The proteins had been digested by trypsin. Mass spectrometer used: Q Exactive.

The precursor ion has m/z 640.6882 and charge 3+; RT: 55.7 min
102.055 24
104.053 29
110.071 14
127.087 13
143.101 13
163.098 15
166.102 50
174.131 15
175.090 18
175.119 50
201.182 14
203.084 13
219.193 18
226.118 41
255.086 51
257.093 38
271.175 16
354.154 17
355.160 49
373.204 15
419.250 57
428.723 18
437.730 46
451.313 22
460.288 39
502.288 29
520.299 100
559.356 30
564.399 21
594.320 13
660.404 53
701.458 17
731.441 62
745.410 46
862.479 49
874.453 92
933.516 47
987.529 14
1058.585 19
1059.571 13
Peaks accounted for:
- E immonium, 102.06
- M immonium, 104.05
- int(AM-CO), 175.09
- y1+, 175.12
- int(AM), 203.08
- int(PQ), 226.12
- y2-NH3+, 271.18
- int(PQE), 355.16
- int(ATVT), 373.20
- b1+, 419.25
- y4+, 460.29
- b2-H2O+, 502.29
- b2+, 520.30
- y5+, 559.36
- y6+, 660.40
- y7+, 731.44
- b4+, 745.41
- y8+, 862.48
- b5+, 874.45
- y9+, 933.52
- b6+, 987.53
- b7+, 1058.59
Sequence: (itraq8)-NTPQEIAMATVTALR, probability 99%
Modifications: an iTRAQ 8-plex tag on the N-terminus
Error: -1.3 ppm
Explained intensity: 69%
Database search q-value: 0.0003
Taxon: Ctenopharyngodon idella
Order not shown by the fragments: P3-Q4, T12-L14